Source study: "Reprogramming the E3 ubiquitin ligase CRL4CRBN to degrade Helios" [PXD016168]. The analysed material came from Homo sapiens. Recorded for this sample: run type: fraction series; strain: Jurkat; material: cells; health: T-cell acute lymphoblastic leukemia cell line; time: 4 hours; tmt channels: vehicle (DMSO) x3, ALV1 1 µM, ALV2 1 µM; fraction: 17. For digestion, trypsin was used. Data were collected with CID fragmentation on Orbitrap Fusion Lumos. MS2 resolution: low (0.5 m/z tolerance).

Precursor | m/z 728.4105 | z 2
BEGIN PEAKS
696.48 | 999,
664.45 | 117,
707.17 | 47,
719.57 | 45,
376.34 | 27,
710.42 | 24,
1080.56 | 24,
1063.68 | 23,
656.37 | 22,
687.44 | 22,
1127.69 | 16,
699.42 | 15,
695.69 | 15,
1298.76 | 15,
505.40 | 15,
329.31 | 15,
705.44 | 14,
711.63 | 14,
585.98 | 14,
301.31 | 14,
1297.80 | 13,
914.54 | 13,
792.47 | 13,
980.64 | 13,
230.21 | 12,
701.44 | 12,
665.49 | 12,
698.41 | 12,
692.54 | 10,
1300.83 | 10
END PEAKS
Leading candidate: [TMT6plex]-VM[Oxidation]STSSLEK[TMT6plex] (confident, 99%)
PTMs: a TMT 6/10/11-plex tag on the N-terminus, oxidation on M2 and a TMT 6/10/11-plex tag on K9 | Elemental formula: C56[13C]8H112N12[15N]2O21S | Error: +0.6 ppm | Matched intensity: 19% | Protein match: CASP8-associated protein 2 (CASP8AP2, Q9UKL3) | Location: 1016-1024 | Taxon: Homo sapiens | Precursor neutral mass: 1454.806 Da | Stretches of unproven order: M2-T4, S5-L7
Ions assigned: 301.31: a1, 329.31: b1, 376.34: y1, 505.40: y2, 664.45: b4, 665.49: b4 iso1, 687.44: y4-H2O, 719.57: p-H2O(2+), 1063.68: b8-NH3, 1080.56: b8